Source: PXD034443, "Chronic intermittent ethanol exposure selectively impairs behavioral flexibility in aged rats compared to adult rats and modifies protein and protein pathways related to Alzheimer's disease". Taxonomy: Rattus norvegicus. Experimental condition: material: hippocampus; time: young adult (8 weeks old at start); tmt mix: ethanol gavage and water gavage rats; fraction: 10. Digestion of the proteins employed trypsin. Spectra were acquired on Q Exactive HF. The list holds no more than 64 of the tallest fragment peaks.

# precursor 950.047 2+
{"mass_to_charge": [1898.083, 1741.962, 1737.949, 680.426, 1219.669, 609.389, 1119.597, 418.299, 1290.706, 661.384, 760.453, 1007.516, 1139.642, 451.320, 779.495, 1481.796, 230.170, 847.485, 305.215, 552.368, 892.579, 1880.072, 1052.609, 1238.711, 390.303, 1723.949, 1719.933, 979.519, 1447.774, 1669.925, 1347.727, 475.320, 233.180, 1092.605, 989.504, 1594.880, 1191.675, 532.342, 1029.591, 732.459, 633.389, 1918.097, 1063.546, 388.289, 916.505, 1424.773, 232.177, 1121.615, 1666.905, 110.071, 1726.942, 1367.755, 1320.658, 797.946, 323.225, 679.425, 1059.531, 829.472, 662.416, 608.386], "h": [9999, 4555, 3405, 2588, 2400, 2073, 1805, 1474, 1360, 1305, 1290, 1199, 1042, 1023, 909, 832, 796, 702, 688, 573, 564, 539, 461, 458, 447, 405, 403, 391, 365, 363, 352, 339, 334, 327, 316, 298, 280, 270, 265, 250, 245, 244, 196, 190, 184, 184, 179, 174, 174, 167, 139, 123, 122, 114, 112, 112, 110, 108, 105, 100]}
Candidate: [TMTpro]-LGGEVSC[Carbamidomethyl]LVAGTK[TMTpro], secure, 99%
Bonds covered: 12 of 12; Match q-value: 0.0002; Measured neutral mass: 1898.079 Da
What each peak is:
| m/z | ion |
|---|---|
| 451.320 | y1 |
| 552.368 | y2 |
| 609.389 | y3 |
| 680.426 | y4 |
| 779.495 | y5 |
| 892.579 | y6 |
| 1052.609 | y7 |
| 1139.642 | y8 |
| 1238.711 | y9 |
| 1367.755 | y10 |
| 1424.773 | y11 |
| 1481.796 | y12 |
| 418.299 | b1 |
| 475.320 | b2 |
| 532.342 | b3 |
| 661.384 | b4 |
| 760.453 | b5 |
| 847.485 | b6 |
| 1007.516 | b7 |
| 1219.669 | b9 |
| 1290.706 | b10 |
| 1347.727 | b11 |
| 662.416 | y4-18 |
| 829.472 | b6-18 |
| 989.504 | b7-18 |
| 390.303 | a1 |
| 633.389 | a4 |
| 732.459 | a5 |
| 979.519 | a7 |
| 1191.675 | a9 |
| 305.215 | whole tag |